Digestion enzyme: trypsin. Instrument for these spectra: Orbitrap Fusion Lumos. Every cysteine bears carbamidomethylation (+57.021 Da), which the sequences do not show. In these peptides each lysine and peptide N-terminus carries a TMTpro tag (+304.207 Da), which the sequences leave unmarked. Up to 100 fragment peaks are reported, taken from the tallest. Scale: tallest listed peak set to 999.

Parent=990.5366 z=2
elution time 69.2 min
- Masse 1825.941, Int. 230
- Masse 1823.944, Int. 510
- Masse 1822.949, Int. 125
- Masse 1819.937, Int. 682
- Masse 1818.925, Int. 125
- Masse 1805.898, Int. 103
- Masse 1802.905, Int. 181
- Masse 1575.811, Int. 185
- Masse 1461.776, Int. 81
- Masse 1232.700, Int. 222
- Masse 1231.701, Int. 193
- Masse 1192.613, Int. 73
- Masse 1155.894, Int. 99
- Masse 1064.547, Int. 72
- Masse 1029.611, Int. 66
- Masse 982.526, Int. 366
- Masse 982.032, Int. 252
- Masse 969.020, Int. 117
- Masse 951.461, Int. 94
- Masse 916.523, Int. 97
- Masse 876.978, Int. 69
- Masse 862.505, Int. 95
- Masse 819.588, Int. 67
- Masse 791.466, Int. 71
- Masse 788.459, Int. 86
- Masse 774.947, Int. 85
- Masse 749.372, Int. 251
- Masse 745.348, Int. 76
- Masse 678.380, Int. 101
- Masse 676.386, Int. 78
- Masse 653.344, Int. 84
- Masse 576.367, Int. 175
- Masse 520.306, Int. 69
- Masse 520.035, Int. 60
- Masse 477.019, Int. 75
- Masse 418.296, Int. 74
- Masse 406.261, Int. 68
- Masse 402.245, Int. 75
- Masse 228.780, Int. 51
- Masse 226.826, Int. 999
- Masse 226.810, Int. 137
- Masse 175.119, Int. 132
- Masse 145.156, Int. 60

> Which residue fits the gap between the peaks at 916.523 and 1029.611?
A residue mass of 113.084, that of leucine or isoleucine (L/I), matches the observed gap of 113.088.

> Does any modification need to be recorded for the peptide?
No, there is none to report.

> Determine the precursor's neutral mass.
That works out to 1979.059 Da: (m/z − 1.00728) × 2.

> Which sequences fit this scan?
TNNDTTLQLSSVLNR (firm)

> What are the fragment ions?
| m/z | ion |
|---|---|
| 175.119 | y1 |
| 402.245 | y3 |
| 406.261 | b1 |
| 520.306 | b2 |
| 749.372 | b4 |
| 788.459 | y7 |
| 916.523 | y8 |
| 951.461 | b6 |
| 982.032 | precursor-17^2 |
| 982.526 | precursor-17^2 M+1 |
| 1029.611 | y9 |
| 1064.547 | b7 |
| 1192.613 | b8 |
| 1231.701 | y11 |
| 1232.700 | y11 M+1 |

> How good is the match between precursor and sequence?
With a calculated m/z of 990.5377, the error comes to -1.1 ppm.

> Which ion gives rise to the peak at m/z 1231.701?
m/z 1231.701 is y11: the last 11 residues (TTLQLSSVLNR), charge 1+.